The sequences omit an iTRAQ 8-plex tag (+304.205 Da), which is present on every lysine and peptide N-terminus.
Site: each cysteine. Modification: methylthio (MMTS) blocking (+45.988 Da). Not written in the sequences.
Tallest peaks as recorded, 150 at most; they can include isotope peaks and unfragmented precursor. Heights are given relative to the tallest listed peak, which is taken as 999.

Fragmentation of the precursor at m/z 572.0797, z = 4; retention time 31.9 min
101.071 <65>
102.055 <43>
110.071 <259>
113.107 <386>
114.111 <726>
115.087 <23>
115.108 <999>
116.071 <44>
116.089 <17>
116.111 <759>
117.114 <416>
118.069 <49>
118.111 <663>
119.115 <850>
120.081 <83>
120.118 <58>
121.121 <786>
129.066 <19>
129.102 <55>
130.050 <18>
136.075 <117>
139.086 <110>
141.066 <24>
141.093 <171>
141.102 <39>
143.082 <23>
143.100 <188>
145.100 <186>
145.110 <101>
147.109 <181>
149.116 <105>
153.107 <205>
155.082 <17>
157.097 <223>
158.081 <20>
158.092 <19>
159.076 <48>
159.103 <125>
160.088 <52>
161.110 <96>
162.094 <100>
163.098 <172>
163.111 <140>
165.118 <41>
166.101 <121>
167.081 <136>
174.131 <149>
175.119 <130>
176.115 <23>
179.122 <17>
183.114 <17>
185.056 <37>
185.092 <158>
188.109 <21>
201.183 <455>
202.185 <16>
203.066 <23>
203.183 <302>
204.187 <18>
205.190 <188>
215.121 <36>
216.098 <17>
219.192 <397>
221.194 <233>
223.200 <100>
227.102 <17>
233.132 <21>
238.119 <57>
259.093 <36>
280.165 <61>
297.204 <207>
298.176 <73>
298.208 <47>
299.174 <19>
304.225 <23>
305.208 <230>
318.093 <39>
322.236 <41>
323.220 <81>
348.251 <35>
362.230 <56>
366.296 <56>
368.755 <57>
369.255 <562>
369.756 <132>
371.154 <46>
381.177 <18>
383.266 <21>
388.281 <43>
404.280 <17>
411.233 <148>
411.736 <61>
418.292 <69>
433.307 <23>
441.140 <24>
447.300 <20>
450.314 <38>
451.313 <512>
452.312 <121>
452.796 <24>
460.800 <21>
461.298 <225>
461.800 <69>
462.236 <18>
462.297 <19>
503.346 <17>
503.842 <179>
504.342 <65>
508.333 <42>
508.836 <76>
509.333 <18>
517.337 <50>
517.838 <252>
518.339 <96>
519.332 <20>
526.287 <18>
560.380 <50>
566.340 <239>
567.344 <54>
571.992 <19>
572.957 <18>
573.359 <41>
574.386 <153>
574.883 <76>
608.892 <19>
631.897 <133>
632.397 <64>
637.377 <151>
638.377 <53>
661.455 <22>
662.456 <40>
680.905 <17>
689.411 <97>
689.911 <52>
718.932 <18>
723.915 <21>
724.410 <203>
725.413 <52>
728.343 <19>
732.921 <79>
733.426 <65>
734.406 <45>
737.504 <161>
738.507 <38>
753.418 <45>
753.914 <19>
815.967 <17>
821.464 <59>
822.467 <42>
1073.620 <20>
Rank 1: KPSLIN[Deamidated]N[Deamidated]SPSADK (99%)
Molecular formula: C79[13C]21H169N24[15N]3O32; Precursor error: -6.4 ppm; Precursor neutral mass: 2284.290 Da; Residues the ladder does not order: P2-S3
Annotated peaks: reporter at 113.107, reporter at 114.111, reporter at 115.108, reporter at 116.111, reporter at 117.114, reporter at 118.111, reporter at 119.115, reporter at 120.118, reporter at 121.121, int PSL-H2O at 280.165, int PSL at 298.176, cleaved tag at 305.208, b1++ at 369.255, b1++ isotope at 369.756, int PSAD at 371.154, y5++ at 411.233, y5++ isotope at 411.736, y1-H2O at 433.307, y1 at 451.313, b3++ at 461.298, b3++ isotope at 461.800, b3++ 2nd isotope at 462.297, b4-H2O++ at 508.836, b4-H2O++ isotope at 509.333, b4++ at 517.838, b4++ isotope at 518.339, y2 at 566.340, y2 isotope at 567.344, b5++ at 574.386, b5++ isotope at 574.883, b6++ at 631.897, b6++ isotope at 632.397, y3 at 637.377, y3 isotope at 638.377, b7-NH3++ at 680.905, b7++ at 689.411, b7++ isotope at 689.911, b8-H2O++ at 723.915, y4 at 724.410, y4 isotope at 725.413, b8++ at 732.921, b8++ isotope at 733.426, b1 at 737.504, b1 isotope at 738.507, b10-H2O++ at 815.967, y5 at 821.464, y5 isotope at 822.467

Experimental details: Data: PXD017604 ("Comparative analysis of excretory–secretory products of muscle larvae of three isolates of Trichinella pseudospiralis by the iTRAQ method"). Species: Trichinella pseudospiralis. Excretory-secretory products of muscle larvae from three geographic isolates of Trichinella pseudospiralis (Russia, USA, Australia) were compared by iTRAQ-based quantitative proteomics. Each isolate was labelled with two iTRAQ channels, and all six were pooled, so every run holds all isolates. Sample conditions: material: excretory-secretory products of muscle larvae; time: muscle larva stage; isolates mixed: USA, Australia, Russia (2 channels each). The digestion used trypsin. Spectra from Q Exactive.